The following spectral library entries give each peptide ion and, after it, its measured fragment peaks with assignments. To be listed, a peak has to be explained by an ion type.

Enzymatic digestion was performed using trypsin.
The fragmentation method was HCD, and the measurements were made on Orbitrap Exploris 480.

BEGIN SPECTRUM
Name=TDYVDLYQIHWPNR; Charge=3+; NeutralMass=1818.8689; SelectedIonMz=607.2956
mz | I | Ion
101.07 | 93 | imm. Q
110.07 | 175 | imm. H
136.08 | 999 | imm. Y
175.12 | 186 | y1
189.09 | 326 | a2
201.12 | 121 | internal DL-CO
217.08 | 458 | b2
229.12 | 76 | internal DL
292.13 | 79 | internal YQ
378.17 | 87 | internal DYV
380.14 | 202 | b3
386.22 | 360 | y3
557.29 | 68 | y8²⁺
557.78 | 70 | y8²⁺ M+1
572.29 | 369 | y4
613.83 | 72 | y9²⁺
671.34 | 207 | y10²⁺
709.35 | 344 | y5
720.87 | 157 | y11²⁺
802.41 | 77 | y12²⁺
822.44 | 164 | y6
1113.56 | 104 | y8
1341.67 | 91 | y10
END SPECTRUM
Match confidence: high, 99%

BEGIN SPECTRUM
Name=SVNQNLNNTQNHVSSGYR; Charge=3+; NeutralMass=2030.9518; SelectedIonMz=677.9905
mz | I | Ion
159.11 | 999 | a2
175.12 | 87 | y1
187.11 | 354 | b2
200.14 | 56 | internal NL-CO
228.13 | 55 | internal NL
243.11 | 343 | internal NQ
301.15 | 149 | b3
357.15 | 82 | internal NQN
482.23 | 56 | y4
526.23 | 48 | b5-NH3
569.26 | 339 | y5
574.77 | 112 | y10²⁺
623.28 | 60 | y11-NH3²⁺
631.80 | 98 | y11²⁺
668.33 | 181 | y6
680.30 | 116 | y12-NH3²⁺
688.82 | 329 | y12²⁺
745.36 | 277 | y13²⁺
793.87 | 133 | y14-NH3²⁺
802.38 | 323 | y14²⁺
805.39 | 113 | y7
857.89 | 107 | y15-NH3²⁺
866.41 | 94 | y15²⁺
914.93 | 121 | y16-NH3²⁺
919.44 | 153 | y8
920.43 | 63 | b17-H2O²⁺
923.43 | 179 | y16²⁺
1047.49 | 97 | y9
1148.55 | 69 | y10
1262.58 | 57 | y11
1376.63 | 77 | y12
END SPECTRUM
Match confidence: high, 99%

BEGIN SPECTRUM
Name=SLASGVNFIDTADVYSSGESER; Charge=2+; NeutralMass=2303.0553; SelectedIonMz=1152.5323
mz | I | Ion
173.13 | 118 | a2
175.12 | 114 | y1
201.12 | 173 | b2
272.16 | 119 | b3
315.16 | 44 | internal ASGV
358.17 | 65 | internal SGVN
359.19 | 45 | b4
391.19 | 124 | y3
398.20 | 173 | b5-H2O
416.21 | 118 | b5
418.21 | 40 | internal GVNF
487.29 | 162 | a6
497.27 | 162 | b6-H2O
515.28 | 185 | b6
577.26 | 132 | y5
611.31 | 57 | b7-H2O
612.30 | 104 | b7-NH3
629.33 | 97 | b7
664.29 | 204 | y6
748.40 | 47 | a8
751.32 | 428 | y7
758.38 | 108 | b8-H2O
759.37 | 125 | b8-NH3
776.39 | 285 | b8
871.46 | 66 | b9-H2O
889.48 | 85 | b9
914.38 | 574 | y8
1013.45 | 255 | y9
1128.48 | 397 | y10
1199.52 | 327 | y11
1291.61 | 42 | b13
1300.56 | 420 | y12
1397.59 | 85 | y13-H2O
1398.57 | 51 | y13-NH3
1415.59 | 999 | y13
1510.66 | 47 | y14-H2O
1528.68 | 639 | y14
1675.75 | 295 | y15
1772.77 | 71 | y16-NH3
1789.80 | 533 | y16
1888.84 | 69 | y17
1945.87 | 50 | y18
END SPECTRUM
Match confidence: high, 99%